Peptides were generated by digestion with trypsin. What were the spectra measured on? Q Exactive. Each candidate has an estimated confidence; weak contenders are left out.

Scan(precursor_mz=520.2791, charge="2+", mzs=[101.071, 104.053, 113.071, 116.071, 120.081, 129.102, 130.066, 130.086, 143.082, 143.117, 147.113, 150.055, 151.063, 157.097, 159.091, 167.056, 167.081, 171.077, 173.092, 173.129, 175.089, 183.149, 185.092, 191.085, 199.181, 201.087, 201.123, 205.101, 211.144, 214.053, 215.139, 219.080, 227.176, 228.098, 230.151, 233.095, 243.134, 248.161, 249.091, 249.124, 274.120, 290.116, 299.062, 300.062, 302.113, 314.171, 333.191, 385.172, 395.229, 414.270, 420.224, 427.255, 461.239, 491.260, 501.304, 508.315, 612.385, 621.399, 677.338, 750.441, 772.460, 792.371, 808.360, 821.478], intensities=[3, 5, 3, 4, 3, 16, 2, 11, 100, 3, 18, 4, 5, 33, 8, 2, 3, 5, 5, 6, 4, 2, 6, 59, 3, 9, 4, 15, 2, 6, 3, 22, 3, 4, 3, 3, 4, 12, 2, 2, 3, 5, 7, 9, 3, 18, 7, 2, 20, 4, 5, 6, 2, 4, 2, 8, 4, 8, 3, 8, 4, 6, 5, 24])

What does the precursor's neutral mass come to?
Result 1038.544 Da; calc: (m/z − 1.00728) × 2.

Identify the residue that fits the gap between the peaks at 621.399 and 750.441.
gap=129.042; residue=glutamate (E); residue mass=129.043

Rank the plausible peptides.
SMAEIIFTK
Match confidence: 99%

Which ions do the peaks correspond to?
104.053: immonium M; 120.081: immonium F; 129.102: y1-H2O+; 130.086: y1-NH3+; 147.113: y1+; 191.085: a2+; 219.080: b2+; 230.151: y2-H2O+; 248.161: y2+; 290.116: b3+; 314.171: int. AEI; 395.229: y3+; 427.255: int. AEII; 508.315: y4+; 621.399: y5+; 750.441: y6+; 821.478: y7+

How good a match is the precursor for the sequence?
Compared with the calculated m/z (520.2783), the error amounts to +1.6 ppm.